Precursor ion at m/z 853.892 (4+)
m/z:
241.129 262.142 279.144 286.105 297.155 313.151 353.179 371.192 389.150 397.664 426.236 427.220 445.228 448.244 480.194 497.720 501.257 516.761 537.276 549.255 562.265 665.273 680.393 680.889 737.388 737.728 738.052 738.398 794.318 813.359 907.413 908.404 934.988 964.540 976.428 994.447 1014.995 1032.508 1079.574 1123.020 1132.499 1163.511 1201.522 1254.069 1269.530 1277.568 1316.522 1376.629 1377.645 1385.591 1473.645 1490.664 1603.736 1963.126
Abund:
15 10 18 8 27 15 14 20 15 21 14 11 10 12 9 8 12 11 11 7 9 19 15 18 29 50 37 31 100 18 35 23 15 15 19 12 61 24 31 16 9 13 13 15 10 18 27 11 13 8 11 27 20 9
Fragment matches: y2 +DK at 262.142; y4 +SV at 448.244; y10 at 1163.511; y11 +N at 1277.568; y12 +V at 1376.629; y13 +N at 1490.664; y14 +I at 1603.736; y18(2+) at 1014.995; y20(2+) +TD at 1123.020; b6 at 665.273; b7 +E at 794.318; b7(2+) at 397.664; b8 +I at 907.413; b9 +S at 994.447; b9(2+) at 497.720; b12 +SST at 1269.530; y13-17 at 1473.645; b7-17(2+) at 389.150; b9-18 at 976.428; int. PTN at 313.151; int. PTNI at 426.236; int. HNNN at 480.194
Matches:
#1 NAHNNNEISSSTDPTNIINVNDKDNENSVDK (probable)
PTMs: none
Formula: C136H218N44O59
Bonds covered: 14 of 30
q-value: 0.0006
Species: Plasmodium falciparum
Measured neutral mass: 3411.539 Da
Stretches of unproven order: N1-N6, P14-I17, D22-N27, S28-V29, D30-K31

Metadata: Organism of origin: Plasmodium falciparum 3D7. Experimental condition: strain: 3D7. Protease for the digest: trypsin. The spectra come from Q Exactive HF-X, and fragmentation was by HCD.